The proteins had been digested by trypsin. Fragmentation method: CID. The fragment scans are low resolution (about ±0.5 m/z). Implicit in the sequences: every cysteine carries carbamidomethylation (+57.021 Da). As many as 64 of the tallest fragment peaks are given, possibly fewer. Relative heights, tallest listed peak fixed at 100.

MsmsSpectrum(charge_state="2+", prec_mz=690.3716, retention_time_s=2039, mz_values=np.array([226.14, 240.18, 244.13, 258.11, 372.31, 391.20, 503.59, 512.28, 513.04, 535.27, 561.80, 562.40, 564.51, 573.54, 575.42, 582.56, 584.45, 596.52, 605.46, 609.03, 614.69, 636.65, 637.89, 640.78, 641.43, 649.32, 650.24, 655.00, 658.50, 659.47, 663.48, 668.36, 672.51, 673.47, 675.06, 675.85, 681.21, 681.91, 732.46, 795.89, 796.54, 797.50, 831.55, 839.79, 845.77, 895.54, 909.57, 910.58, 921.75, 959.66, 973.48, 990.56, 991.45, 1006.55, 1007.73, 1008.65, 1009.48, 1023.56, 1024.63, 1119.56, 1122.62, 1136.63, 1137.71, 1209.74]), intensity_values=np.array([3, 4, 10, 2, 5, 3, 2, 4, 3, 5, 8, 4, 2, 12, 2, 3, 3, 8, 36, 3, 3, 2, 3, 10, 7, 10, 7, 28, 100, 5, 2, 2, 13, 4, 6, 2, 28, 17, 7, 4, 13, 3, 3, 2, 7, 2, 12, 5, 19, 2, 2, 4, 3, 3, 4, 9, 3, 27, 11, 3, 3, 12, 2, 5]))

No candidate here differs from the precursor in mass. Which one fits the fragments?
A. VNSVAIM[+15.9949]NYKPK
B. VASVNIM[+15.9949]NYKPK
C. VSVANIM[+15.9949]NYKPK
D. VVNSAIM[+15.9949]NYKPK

Candidate B: VASVNIM[+15.9949]NYKPK.

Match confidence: confident
Peaks accounted for:
226.14 y2-H2O
240.18 b3-H2O
244.13 y2
258.11 b3
372.31 y3
535.27 y4
584.45 b6
605.46 y10 2+
640.78 y11 2+
649.32 y5
681.21 parent-H2O 2+
796.54 y6
797.50 y6 isotope
909.57 y7
910.58 y7 isotope
990.56 b9-H2O
1006.55 y8-NH3
1008.65 b9
1009.48 b9 isotope
1023.56 y8
1024.63 y8 isotope
1119.56 b10-NH3
1122.62 y9
1136.63 b10
1137.71 b10 isotope
1209.74 y10